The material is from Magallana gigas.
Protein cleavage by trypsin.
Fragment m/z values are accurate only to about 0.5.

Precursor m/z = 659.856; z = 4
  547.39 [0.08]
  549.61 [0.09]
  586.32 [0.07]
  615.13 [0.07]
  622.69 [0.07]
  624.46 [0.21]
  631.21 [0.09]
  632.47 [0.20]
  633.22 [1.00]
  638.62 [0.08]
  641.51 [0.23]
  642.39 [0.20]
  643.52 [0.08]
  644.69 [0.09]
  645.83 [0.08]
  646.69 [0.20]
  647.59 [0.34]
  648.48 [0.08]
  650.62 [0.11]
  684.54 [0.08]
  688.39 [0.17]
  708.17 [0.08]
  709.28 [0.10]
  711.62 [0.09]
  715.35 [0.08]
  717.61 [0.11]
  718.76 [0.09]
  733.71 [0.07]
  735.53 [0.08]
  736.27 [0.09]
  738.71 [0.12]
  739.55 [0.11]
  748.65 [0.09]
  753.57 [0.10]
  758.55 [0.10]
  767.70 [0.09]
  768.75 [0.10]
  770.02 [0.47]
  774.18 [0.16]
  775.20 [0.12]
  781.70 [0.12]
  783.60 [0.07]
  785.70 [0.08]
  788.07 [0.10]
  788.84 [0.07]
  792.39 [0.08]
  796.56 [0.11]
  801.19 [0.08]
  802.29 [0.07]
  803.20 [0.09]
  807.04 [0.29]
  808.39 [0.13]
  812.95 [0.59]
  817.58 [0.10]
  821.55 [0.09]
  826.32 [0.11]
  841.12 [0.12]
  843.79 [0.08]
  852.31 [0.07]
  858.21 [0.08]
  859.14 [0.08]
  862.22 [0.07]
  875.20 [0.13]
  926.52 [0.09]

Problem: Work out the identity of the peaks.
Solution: {"586.32": "y(5)+", "688.39": "y(11)++", "770.02": "y(12)++", "862.22": "y(14)++", "926.52": "y(15)++", "812.95": "y(21)+++"}

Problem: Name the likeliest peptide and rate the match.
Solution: SILGTLTVEAIYQDRDQFAQLVR
Confidence: 0.99

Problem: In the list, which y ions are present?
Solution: y5, y11, y12, y14, y15 and y21.

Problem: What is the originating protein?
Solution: Flotillin-2 (CGI_10024320, K1QGA2), residues 141 to 163 (not unique: other genes encoding it, 2).

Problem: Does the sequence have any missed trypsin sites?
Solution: 1: after R15.

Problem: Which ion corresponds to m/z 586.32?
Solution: At m/z 586.32 the ion is y(5)+, which denotes the last 5 residues (AQLVR), charge 1+.